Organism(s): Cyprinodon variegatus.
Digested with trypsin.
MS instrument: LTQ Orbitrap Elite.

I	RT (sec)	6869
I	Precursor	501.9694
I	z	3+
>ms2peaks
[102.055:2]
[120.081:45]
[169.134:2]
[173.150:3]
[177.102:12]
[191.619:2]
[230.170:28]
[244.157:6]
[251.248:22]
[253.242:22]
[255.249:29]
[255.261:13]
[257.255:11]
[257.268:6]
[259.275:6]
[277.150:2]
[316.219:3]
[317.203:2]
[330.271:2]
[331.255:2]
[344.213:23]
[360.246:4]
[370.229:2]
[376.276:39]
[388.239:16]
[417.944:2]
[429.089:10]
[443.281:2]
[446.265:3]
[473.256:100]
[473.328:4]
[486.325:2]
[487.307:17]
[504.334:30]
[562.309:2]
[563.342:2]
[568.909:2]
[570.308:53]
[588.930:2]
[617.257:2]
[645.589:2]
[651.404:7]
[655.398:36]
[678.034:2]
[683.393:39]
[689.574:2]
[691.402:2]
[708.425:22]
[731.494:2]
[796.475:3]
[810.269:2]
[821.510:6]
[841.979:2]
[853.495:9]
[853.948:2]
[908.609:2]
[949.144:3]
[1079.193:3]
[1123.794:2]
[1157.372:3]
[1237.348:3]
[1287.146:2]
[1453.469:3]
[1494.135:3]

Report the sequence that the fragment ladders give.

Precursor at m/z 501.9694 and 3+, hence neutral mass 1502.886 Da.

y ladder, read from the C-terminal end, beginning with water plus a proton (19.018):
y1 376.276: +357.258 = K(+229.16)
y2 504.334: +128.058 = Q
y3 651.404: +147.070 = F
y4 708.425: +57.021 = G
y5 821.510: +113.085 = L/I
From: last y ion; to: whole peptide (MH+); difference: 682.38 = a gap of unknown composition

Start at 1.007 (a proton) and follow the b series from the N-terminus:
b1 344.213: +343.206 = N with the terminal +229.16
b2 473.256: +129.043 = E
b3 570.308: +97.052 = P
b4 683.393: +113.085 = L/I
b5 796.475: +113.082 = L/I
b6 853.495: +57.020 = G
From the end of the b ladder to the whole peptide (MH+, less water): 632.39 = a gap of unknown composition

The matched sequence, (tmt)-NEPILGFQK(tmt), has a theoretical mass of 1502.886 Da. The ladders do not distinguish L from I.

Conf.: 99%
Fragment annotation: 102.055: imm E | 120.081: imm F | 230.170: cleaved tag | 244.157: y2-NH3^2 | 316.219: a1 | 344.213: b1 | 376.276: y1 | 473.256: b2 | 486.325: y2-H2O | 487.307: y2-NH3 | 504.334: y2 | 570.308: b3 | 651.404: y3 | 655.398: a4 | 683.393: b4 | 691.402: y4-NH3 | 708.425: y4 | 796.475: b5 | 821.510: y5 | 853.495: b6